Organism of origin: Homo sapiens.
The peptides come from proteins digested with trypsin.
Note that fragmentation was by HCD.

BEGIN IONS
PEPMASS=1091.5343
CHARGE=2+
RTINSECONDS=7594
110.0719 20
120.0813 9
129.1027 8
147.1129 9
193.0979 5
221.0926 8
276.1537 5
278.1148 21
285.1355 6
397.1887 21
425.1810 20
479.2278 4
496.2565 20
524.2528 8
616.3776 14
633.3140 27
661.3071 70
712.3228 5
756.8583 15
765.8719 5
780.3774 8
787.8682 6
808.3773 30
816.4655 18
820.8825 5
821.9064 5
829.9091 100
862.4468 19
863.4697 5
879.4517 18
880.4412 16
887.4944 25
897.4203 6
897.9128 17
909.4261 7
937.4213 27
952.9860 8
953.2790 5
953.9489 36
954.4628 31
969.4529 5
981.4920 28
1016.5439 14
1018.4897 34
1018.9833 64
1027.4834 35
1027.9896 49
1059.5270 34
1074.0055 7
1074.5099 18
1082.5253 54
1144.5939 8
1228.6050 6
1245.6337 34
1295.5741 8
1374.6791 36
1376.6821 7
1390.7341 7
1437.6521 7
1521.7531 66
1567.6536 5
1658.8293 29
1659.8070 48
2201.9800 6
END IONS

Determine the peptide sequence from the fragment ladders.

In neutral form, the 2+ precursor at m/z 1091.5343 has a mass of 2181.054 Da.

Start at 19.018 (water plus a proton) and follow the y series from the C-terminus:
y1 147.1129: +128.0951 = K
y2 276.1537: +129.0408 = E
y? 616.3776: +340.2239 = a gap (residues unknown)
y? 816.4655: +200.0879 = tentatively A + E, order unknown
y? 887.4944: +71.0289 = A
y? 1016.5439: +129.0495 = E
y? 1144.5939: +128.0500 = Q
y? 1245.6337: +101.0398 = T
y? 1374.6791: +129.0454 = E
y? 1521.7531: +147.0740 = F
y? 1658.8293: +137.0762 = H
Remainder from the last y ion to MH+: 523.23 = a gap (residues unknown)

From a start of one proton (1.007), the b ions read from the N-terminal end:
b2 221.0926: +220.0853 = tentatively G + Y, order unknown
b3 278.1148: +57.0222 = G
b4 425.1810: +147.0662 = F
b5 524.2528: +99.0718 = V
b6 661.3071: +137.0543 = H
b7 808.3773: +147.0702 = F
b8 937.4213: +129.0440 = E
b? 1295.5741: +358.1528 = a gap (residues unknown)
b? 1437.6521: +142.0780 = perhaps A + A

Joining the ladders at b 1437.6521 and y 816.4655: 71.05 = A
Joining the ladders at b 1437.6521 and y 616.3776: 129.04 = E

Sequence with mass gaps: [220.0853]GFVHFETQEAAE[340.2239]EK.

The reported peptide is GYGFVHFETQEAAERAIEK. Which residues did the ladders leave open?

GY accounts for the 220.0853 gap (calc. 220.085).
RAI accounts for the 340.2239 gap (calc. 340.222).
The peptide's calculated mass is 2181.049 Da.

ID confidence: near certain
Annotated peaks:
147.11 y1+
276.15 y2+
616.38 y5+
816.47 y7+
887.49 y8+
1016.54 y9+
1144.59 y10+
1245.63 y11+
1374.68 y12+
1521.75 y13+
1658.83 y14+
829.91 y14++
879.45 y15++
952.99 y16++
981.49 y17++
221.09 b2+
278.11 b3+
425.18 b4+
524.25 b5+
661.31 b6+
808.38 b7+
937.42 b8+
1295.57 b11+
1437.65 b13+
897.42 b16++
953.95 b17++
1018.49 b18++
129.10 y1-H2O+
1228.61 y11-NH3+
193.10 a2+
397.19 a4+
496.26 a5+
633.31 a6+
909.43 a8+
1082.53 precursor-H2O++
285.14 internal-HF
110.07 imm H
120.08 imm F
1018.98 b18++ isotope